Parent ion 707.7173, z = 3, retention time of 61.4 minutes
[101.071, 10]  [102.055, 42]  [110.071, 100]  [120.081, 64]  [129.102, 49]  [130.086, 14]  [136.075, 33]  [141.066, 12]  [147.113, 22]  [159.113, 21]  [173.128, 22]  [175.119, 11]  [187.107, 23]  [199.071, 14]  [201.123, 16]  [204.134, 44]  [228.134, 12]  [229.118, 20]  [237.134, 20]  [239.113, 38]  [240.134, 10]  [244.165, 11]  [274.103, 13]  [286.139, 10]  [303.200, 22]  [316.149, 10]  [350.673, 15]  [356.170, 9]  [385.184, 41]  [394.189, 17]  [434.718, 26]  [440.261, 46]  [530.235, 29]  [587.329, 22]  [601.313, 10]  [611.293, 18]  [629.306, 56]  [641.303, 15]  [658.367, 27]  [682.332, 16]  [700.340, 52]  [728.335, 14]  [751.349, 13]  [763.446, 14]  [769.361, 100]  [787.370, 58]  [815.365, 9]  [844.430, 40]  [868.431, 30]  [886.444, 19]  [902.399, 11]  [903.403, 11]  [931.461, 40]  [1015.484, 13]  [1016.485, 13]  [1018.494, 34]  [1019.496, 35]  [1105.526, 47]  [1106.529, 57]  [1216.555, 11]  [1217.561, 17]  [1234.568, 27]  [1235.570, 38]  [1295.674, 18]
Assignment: LNSGEVIIGDGGFVFALEKR
Match probability: 0.60
Competing matches: anything else (confidence 0.40)
Neutral mass: 2120.130 Da
Peak annotations: immonium E = 102.06 | immonium F = 120.08 | y1 = 175.12 | b2 = 228.13 | y6 = 763.45 | y12 = 1295.67
Apparently also in the isolation window: HTFSGVASVESSSGEAFHVGK/3 at m/z 707.34, with y1 = 147.11 | y2 = 204.13 | b2 = 239.11 | y3 = 303.20 | y4 = 440.26 | b5 = 530.24 | y5 = 587.33 | b6 = 629.31 | y6 = 658.37 | b7 = 700.34 | b8 = 787.37 | y8 = 844.43 | b9 = 886.44 | y9 = 931.46 | b10 = 1015.48 | y10 = 1018.49 | y11 = 1105.53 | y12 = 1234.57

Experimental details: Proteins were digested with trypsin. Acquisition was done on Q Exactive HF-X.